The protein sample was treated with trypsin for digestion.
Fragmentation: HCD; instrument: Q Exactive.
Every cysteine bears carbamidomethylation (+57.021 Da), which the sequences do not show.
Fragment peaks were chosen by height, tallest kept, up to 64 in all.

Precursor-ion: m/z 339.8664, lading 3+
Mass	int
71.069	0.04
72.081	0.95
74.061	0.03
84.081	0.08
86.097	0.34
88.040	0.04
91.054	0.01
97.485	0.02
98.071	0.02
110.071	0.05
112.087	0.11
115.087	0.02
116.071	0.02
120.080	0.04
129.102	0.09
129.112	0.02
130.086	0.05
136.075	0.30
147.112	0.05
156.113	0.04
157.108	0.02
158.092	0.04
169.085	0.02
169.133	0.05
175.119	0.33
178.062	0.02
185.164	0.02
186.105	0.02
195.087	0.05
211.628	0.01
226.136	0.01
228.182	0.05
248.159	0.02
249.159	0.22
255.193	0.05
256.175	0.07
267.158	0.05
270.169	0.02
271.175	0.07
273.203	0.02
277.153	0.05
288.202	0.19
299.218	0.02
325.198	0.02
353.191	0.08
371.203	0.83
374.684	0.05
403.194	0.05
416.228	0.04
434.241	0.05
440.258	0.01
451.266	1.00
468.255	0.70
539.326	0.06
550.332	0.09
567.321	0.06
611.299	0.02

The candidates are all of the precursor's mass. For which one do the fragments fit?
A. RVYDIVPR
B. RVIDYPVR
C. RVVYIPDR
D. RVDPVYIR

D - RVDPVYIR.

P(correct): 99%
Assignments:
m/z 175.12: y1
m/z 288.20: y2
m/z 451.27: y3
m/z 226.14: y3(2+)
m/z 550.33: y4
m/z 256.18: b2
m/z 371.20: b3
m/z 186.11: b3(2+)
m/z 468.26: b4
m/z 567.32: b5
m/z 157.11: y1-H2O
m/z 158.09: y1-NH3
m/z 271.18: y2-NH3
m/z 434.24: y3-NH3
m/z 267.16: y4-NH3(2+)
m/z 120.08: b2-NH3(2+)
m/z 353.19: b3-H2O
m/z 129.11: a1
m/z 228.18: a2
m/z 440.26: a4
m/z 539.33: a5
m/z 249.16: YI-CO internal
m/z 277.15: YI internal
m/z 72.08: V immonium
m/z 86.10: L/I immonium
m/z 88.04: D immonium
m/z 112.09: R-NH3 immonium
m/z 136.08: Y immonium